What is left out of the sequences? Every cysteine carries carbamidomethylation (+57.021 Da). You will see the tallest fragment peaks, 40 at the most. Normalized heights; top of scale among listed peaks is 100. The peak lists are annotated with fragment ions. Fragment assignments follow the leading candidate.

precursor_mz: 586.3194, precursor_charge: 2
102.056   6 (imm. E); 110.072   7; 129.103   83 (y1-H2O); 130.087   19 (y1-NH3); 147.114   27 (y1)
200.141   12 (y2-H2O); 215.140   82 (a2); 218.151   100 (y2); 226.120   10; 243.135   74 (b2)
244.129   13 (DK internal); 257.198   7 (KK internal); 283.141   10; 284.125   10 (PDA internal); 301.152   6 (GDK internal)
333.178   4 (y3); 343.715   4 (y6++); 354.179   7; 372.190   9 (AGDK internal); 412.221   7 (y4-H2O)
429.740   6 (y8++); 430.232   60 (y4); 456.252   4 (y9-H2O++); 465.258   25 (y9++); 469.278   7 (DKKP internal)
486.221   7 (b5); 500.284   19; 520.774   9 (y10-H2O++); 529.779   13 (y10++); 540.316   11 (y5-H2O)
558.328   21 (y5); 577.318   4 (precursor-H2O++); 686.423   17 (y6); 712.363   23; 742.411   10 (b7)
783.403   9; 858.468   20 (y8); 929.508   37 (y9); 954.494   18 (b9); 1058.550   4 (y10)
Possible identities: {"LEAGDKKPDAK": "almost certain"}
Modifications: none | Molecular formula: C50H86N14O18 | Monoisotopic mass: 1170.6245 Da | Bond coverage: 9 of 10 | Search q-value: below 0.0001 | Observed mass: 1170.624 Da | Stretches of unproven order: G4-D5

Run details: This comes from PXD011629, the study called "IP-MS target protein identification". Monoclonal antibodies were used to immunoprecipitate their target proteins from cell culture extracts, maize or zebrafish tissue lysates. The specific bands, identified by comparison with a negative antibody control on SDS-PAGE and Western blot, were excised and analysed by LC-MS/MS to identify the antigen. The sample: material: SDS-PAGE gel band of immunoprecipitate; treatment: immunoprecipitation with monoclonal antibody; extract: antibody pull-down, in-gel digest. Protein cleavage by trypsin. Ions fragmented via HCD.